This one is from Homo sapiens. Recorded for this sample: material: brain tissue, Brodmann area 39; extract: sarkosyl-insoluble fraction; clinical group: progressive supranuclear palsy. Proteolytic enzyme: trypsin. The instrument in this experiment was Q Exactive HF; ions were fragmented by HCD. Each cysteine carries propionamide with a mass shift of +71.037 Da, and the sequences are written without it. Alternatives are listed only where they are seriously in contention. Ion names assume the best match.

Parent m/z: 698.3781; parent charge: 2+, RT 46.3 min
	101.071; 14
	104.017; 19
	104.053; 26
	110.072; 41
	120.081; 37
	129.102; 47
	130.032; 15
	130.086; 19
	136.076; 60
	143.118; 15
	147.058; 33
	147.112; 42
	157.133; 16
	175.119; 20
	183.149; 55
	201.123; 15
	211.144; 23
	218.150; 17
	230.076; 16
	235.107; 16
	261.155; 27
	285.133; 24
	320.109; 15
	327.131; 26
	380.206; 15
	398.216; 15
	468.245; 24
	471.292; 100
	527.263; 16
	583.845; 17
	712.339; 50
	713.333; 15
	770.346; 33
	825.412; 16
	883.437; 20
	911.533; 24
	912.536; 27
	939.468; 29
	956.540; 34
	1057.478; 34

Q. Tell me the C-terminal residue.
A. K = lysine.

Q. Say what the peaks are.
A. 147.112 -> y1 | 261.155 -> y2 | 471.292 -> y4 | 956.540 -> y9 | 583.845 -> y11^2 | 230.076 -> b2 | 327.131 -> b3 | 129.102 -> y1-H2O | 130.086 -> y1-NH3

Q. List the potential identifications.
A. NDPIGEVSIPLNK
ID confidence: 99%

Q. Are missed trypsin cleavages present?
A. Zero missed sites.

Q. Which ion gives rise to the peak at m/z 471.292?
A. m/z 471.292 corresponds to y4, i.e. the last 4 residues (PLNK), charge 1+.

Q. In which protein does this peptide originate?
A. Synaptotagmin-7 (SYT7, O43581), residues 232 to 244.

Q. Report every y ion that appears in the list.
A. y1, y2, y4, y9 and y11.